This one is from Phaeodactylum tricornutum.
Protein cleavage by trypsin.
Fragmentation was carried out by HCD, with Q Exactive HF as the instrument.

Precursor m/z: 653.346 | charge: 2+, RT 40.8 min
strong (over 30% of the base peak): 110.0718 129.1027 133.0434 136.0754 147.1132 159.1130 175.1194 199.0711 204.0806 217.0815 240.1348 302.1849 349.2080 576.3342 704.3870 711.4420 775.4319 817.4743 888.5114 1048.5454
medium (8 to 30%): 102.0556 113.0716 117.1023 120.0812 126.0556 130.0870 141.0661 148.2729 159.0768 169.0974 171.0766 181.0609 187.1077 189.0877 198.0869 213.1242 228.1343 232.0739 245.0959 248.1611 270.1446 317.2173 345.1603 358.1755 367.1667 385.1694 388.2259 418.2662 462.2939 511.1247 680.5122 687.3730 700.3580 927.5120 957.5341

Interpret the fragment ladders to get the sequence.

With a charge of 2+, the precursor at m/z 653.346 amounts to 1304.677 Da as a neutral molecule.

Beginning at water plus a proton (19.018), read the y ions from the C-terminus:
y1 147.1132: +128.0954 = K
y2 248.1611: +101.0479 = T
y3 349.2080: +101.0469 = T
y4 462.2939: +113.0859 = L/I
y5 576.3342: +114.0403 = N
y6 704.3870: +128.0528 = Q
y7 817.4743: +113.0873 = L/I
y8 888.5114: +71.0371 = A
y9 1048.5454: +160.0340 = C(+57.02)
Whole peptide (MH+) minus the last y ion: 257.14 = a gap that may be E + K, or R + T (this step gives no order)

These singly charged ions give only part of the sequence: <gap 257.14>C(+57.02)ALQNLTTK. L = Leu or Ile.

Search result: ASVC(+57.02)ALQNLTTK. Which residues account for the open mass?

257.14 Da is ASV, whose residues add up to 257.138.
The peptide's calculated mass is 1304.676 Da.

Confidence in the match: 99%
Identified fragments: 129.10 y1-H2O | 130.09 y1-NH3 | 133.04 immonium C(cam) | 141.07 b2-H2O | 147.11 y1 | 159.08 b2 | 240.13 b3-H2O | 248.16 y2 | 345.16 int C(+57.02)AL | 349.21 y3 | 462.29 y4 | 576.33 y5 | 687.37 y6-NH3 | 704.39 y6 | 817.47 y7 | 888.51 y8 | 1048.55 y9